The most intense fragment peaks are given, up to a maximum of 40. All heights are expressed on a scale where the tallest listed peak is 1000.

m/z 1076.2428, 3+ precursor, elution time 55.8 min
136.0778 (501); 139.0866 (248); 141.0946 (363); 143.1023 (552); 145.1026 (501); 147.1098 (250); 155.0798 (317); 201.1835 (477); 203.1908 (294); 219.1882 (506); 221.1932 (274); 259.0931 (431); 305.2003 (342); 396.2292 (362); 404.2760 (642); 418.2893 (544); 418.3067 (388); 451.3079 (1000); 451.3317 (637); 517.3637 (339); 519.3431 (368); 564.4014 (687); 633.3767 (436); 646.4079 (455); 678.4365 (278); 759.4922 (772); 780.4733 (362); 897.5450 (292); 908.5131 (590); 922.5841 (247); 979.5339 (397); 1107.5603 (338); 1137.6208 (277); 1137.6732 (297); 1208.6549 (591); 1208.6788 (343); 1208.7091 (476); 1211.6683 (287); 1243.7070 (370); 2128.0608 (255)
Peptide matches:
1. (itraq8)-VLELYTNAPGLQFYTGNYLSNLK(itraq8) | 90%
Theoretical neutral mass: 3225.7535 Da | Precursor neutral mass: 3225.707 Da
Annotation: 136.0778: Y immonium, 404.2760: b1, 517.3637: b2, 564.4014: y2, 646.4079: b3, 678.4365: y3, 759.4922: b4, 1137.6732: y7-H2O, 1208.6788: b8

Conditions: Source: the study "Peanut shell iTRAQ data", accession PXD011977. Sample origin: Arachis hypogaea. Experimental condition: run type: fraction series; material: shell; extract: high-pH reversed-phase peptide fraction; itraq channels: mixed treatment conditions. Proteolysis: trypsin. The measurements were made on TripleTOF 5600.